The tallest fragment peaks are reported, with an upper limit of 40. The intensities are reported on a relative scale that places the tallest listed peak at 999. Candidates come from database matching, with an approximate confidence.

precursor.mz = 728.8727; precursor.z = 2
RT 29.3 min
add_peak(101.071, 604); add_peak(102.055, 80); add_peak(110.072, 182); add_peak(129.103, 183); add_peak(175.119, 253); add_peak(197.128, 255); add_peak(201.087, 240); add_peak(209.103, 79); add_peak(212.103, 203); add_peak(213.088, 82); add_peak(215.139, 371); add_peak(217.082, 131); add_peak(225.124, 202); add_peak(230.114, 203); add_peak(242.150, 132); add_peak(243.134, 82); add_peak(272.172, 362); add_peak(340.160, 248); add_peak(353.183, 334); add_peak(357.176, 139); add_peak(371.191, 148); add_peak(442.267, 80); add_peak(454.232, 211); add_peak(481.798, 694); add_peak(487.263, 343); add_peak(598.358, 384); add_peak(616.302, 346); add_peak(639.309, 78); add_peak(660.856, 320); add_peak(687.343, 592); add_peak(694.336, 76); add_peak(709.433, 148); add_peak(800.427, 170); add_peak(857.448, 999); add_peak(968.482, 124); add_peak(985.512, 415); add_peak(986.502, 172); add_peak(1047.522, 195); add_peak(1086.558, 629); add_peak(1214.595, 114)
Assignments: 175.119 -> y1+; 272.172 -> y2+; 487.263 -> y4+; 616.302 -> y5+; 687.343 -> y6+; 800.427 -> y7+; 857.448 -> y8+; 985.512 -> y9+; 1086.558 -> y10+; 243.134 -> b2+; 371.191 -> b3+; 968.482 -> y9-NH3+; 225.124 -> b2-H2O+; 353.183 -> b3-H2O+; 454.232 -> b4-H2O+; 639.309 -> b6-H2O+; 102.055 -> a1+; 215.139 -> a2+; 201.087 -> int(AE); 212.103 -> int(QT-H2O); 217.082 -> int(ES); 230.114 -> int(QT); 242.150 -> int(LQ); 101.071 -> imm. Q
Peptide: ELQTQGLAESQPR [secure, 99%]
PTMs: none
Elemental formula: C60H101N19O23
Calculated mass: 1455.7318 Da
Precursor mass error: -0.6 ppm
Matched intensity: 68%
Bond coverage: 10 of 12
Organism: Paracoccus denitrificans
Observed mass: 1455.731 Da
Order taken from the database: E1-L2, S10-Q11

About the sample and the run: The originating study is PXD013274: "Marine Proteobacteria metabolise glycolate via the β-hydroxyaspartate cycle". Species of origin: Paracoccus denitrificans PD1222. The proteins had been digested by trypsin. The measurements were made on Q Exactive.